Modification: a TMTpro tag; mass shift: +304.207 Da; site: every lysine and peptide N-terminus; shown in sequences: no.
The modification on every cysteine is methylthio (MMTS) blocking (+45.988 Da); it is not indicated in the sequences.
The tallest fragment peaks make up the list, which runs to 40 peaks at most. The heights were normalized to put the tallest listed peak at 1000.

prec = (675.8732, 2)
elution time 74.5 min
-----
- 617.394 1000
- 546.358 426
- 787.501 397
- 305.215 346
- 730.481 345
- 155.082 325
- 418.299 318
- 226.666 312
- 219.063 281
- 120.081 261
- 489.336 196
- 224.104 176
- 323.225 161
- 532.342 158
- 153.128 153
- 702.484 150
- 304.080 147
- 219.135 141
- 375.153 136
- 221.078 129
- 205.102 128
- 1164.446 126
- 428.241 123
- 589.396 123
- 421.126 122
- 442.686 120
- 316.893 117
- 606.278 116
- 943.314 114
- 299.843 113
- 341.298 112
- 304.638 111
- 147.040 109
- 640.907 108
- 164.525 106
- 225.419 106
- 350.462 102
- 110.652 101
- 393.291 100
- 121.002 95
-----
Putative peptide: IAGAIGPCVSL
Probability: 99%
PTMs: only the fixed ones
Monoisotopic mass: 1349.7372 Da
Matched intensity: 46%
Backbone bonds with an ion: 7 of 10
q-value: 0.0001
Source protein: Protein transport protein Sec23B (SEC23B, Q15437)
Location: 418-428
Organism: Homo sapiens
Annotation: 219.135 [y2]; 304.080 [internal-GPC]; 305.215 [intact tag]; 418.299 [b1]; 489.336 [b2]; 546.358 [b3]; 589.396 [a4]; 617.394 [b4]; 702.484 [a5]; 730.481 [b5]; 787.501 [b6]

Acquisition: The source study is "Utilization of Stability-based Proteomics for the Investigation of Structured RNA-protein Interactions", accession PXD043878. The sample analysed here came from Homo sapiens. Recorded for this sample: strain: LNCaP; material: nuclear lysate. The protein sample was treated with trypsin for digestion. Instrument: Orbitrap Exploris 480; fragmentation: HCD.